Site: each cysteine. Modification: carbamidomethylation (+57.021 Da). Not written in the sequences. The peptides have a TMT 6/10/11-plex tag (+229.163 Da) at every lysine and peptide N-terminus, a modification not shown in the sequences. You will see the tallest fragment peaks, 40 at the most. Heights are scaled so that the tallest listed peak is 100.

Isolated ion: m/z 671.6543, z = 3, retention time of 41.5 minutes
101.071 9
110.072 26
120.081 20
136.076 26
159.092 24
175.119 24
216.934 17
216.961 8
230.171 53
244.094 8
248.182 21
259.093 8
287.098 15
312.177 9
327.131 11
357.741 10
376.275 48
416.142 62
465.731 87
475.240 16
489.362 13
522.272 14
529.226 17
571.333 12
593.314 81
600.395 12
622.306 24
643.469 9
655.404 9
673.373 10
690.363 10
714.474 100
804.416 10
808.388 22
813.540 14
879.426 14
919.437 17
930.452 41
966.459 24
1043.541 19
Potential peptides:
1. FTDPNDQSAWFYHR (99%)
Modifications: only the fixed ones | Chemical formula: C90[13C]4H126N23[15N]O26 | Calculated mass: 2011.9380 Da | Backbone bonds with an ion: 11 of 13 | Taxon: Rattus norvegicus | Measured neutral mass: 2011.941 Da
Peak identities: {"b(3)": 593.31, "whole tag": 230.17, "imm Y": 136.08, "imm H": 110.07, "y(1)": 175.12, "y(4)": 622.31, "imm W": 159.09, "y(7)": 966.46, "y(5)": 808.39, "imm F": 120.08, "b(6)": 919.44, "y(3)": 475.24, "y(6)": 879.43, "int DPN": 327.13, "b(5)": 804.42, "b(4)": 690.36, "y(2)": 312.18, "imm Q": 101.07}

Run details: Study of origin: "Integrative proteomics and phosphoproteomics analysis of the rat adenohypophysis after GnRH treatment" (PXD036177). The sample analysed here came from Rattus norvegicus. Experimental condition: material: adenohypophysis; multiplexed conditions: negative control and GnRH (gonadorelin) treated. Protein digestion was performed with trypsin. Instrument used: Q Exactive HF. Fragmentation used: HCD.